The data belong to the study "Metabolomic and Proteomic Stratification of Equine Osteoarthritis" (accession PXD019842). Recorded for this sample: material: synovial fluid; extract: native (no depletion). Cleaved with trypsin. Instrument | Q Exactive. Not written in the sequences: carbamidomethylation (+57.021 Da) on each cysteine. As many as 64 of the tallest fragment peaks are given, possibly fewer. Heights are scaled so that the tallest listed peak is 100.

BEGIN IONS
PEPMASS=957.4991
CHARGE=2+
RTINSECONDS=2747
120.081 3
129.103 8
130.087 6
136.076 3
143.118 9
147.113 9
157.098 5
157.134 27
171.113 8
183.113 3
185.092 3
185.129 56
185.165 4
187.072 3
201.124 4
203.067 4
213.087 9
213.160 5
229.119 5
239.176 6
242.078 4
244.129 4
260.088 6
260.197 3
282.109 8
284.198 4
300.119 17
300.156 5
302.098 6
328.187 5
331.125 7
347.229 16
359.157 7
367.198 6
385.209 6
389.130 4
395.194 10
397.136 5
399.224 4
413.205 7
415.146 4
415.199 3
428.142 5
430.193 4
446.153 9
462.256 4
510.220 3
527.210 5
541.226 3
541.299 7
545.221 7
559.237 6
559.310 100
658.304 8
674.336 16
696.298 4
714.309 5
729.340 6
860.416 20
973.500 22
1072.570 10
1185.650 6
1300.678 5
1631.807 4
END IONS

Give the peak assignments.
147.113 [y1 +K] | 260.197 [y2 +I] | 347.229 [y3 +S] | 462.256 [y4 +D] | 559.310 [y5 +P] | 674.336 [y6 +D] | 860.416 [y7 +W] | 973.500 [y8 +I] | 1072.570 [y9 +V] | 1185.650 [y10 +L] | 1300.678 [y11 +D] | 185.129 [b2 +IA] | 284.198 [b3 +V] | 729.340 [b8] | 129.103 [y1-H2O] | 130.087 [y1-NH3] | 541.299 [y5-H2O] | 157.134 [a2] | 143.118 [internal AV-CO] | 157.098 [internal VG] | 171.113 [internal AV] | 183.113 [internal SI-H2O] | 185.092 [internal DP-CO] | 185.165 [internal LV-CO] | 187.072 [internal DA] | 201.124 [internal SI] | 203.067 [internal SD] | 213.087 [internal DP] | 213.160 [internal LV] | 229.119 [internal DL] | 242.078 [internal GSD-H2O] | 244.129 [internal VGS] | 260.088 [internal GSD] | 282.109 [internal PDS-H2O] | 300.119 [internal PDS] | 300.156 [internal ADL] | 302.098 [internal DAD] | 328.187 [internal DLV] | 331.125 [internal GSDA] | 359.157 [internal VGSD] | 389.130 [internal SDAD] | 399.224 [internal ADLV] | 413.205 [internal PDSI] | 415.146 [internal DPDS] | 415.199 [internal IWD]

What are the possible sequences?
IAVGSDADLVIWDPDSIK
Match confidence: very strong, 99%

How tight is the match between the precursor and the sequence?
The deviation from the calculated m/z of 957.4964 is +2.8 ppm.

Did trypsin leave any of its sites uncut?
Missed cleavages: none.

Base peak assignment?
The m/z 559.310 peak is y5, meaning the last 5 residues (PDSIK), charge 1+.